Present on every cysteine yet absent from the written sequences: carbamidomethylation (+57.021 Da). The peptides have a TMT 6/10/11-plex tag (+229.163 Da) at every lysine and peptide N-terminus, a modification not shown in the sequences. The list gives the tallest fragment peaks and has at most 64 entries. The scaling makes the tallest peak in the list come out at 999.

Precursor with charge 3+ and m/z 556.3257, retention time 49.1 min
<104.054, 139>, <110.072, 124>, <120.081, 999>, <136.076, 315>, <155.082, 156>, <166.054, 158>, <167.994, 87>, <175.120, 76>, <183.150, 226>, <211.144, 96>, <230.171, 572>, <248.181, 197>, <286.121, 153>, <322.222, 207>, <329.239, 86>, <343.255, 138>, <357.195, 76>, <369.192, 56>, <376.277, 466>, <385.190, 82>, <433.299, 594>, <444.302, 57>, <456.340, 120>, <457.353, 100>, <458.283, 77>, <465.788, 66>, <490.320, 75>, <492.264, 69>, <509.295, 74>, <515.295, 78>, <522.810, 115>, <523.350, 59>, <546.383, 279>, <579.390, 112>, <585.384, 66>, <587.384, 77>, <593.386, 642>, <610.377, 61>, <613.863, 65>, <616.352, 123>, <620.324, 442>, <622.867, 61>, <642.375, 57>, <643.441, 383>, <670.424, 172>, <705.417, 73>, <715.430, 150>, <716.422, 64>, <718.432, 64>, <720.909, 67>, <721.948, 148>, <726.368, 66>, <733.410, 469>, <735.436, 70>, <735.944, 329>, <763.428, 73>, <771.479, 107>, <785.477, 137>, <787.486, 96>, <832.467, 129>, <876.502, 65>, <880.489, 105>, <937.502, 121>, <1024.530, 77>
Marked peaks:
y1 +K	376.277
y2 +G	433.299
y3 +L	546.383
y4 +P	643.441
y4++	322.222
y6 +GS	787.486
b2 +DF	492.264
b3 +Q	620.324
b4 +L	733.410
b5 +F	880.489
b6 +G	937.502
b7 +S	1024.530
a4	705.417
F immonium	120.081
cleaved tag	230.171
Possible sequences:
* DFQLFGSPLGK [0.99]
Mods: only the fixed ones
Monoisotopic mass: 1665.9496 Da
Precursor error: +3.4 ppm
Explained intensity: 46%
Neutral mass: 1665.955 Da

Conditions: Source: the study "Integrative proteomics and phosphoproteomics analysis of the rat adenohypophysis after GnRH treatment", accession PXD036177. organism=Rattus norvegicus. Digestion protease: trypsin. The instrument in this experiment was Q Exactive HF; ions were fragmented by HCD.